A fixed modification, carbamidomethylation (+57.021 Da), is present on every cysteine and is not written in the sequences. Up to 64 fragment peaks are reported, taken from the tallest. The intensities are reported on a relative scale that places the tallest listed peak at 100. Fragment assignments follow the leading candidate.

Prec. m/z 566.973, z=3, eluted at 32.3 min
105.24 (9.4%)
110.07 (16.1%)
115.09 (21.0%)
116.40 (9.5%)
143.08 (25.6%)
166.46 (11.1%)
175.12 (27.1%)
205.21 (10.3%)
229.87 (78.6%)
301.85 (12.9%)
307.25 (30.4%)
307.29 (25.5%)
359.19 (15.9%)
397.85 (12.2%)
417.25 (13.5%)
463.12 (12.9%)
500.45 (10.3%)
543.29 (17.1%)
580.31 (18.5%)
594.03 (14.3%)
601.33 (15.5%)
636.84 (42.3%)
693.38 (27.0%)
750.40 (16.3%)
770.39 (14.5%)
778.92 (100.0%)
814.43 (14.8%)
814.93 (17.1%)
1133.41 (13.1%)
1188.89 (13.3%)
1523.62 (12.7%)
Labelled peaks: 175.12 y1, 417.25 y3, 580.31 y4, 359.19 y5++, 601.33 y10++, 636.84 y11++, 693.38 y12++, 750.40 y13++, 778.92 y14++, 814.43 y15++, 543.29 y15+++, 143.08 b2, 770.39 y14-NH3++, 115.09 a2, 110.07 H immonium, 814.93 y15++ isotope
Top candidate: AAGNLATRGAVHYLER
Probability: 99%
Alternative assignments: -
Mods: none
Share of listed intensity explained: 59%
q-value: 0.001

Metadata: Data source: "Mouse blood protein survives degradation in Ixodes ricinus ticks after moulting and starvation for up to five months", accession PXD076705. Sample source (organism): Ixodes ricinus. The study asks whether mouse blood proteins taken up by Ixodes ricinus larvae persist through moulting into nymphs and during later starvation, which is relevant to alpha-Gal sensitisation by ticks. Larvae were fed on mice and moulted into nymphs, and pooled nymphs were analysed at 0, 10 and 20 weeks of starvation. Unfed larvae served as the negative control. Pooled ticks were crushed in PBS with protease inhibitor, then reduced, alkylated and cleaned by SP3. Trypsin/Lys-C digest; nano C18 LC with a 66 min gradient; Q Exactive data-dependent acquisition, top 12. Conditions of this sample: material: whole tick protein extract (pooled ticks). Digestion protease: trypsin. Instrument = Q Exactive HF; fragmentation = HCD.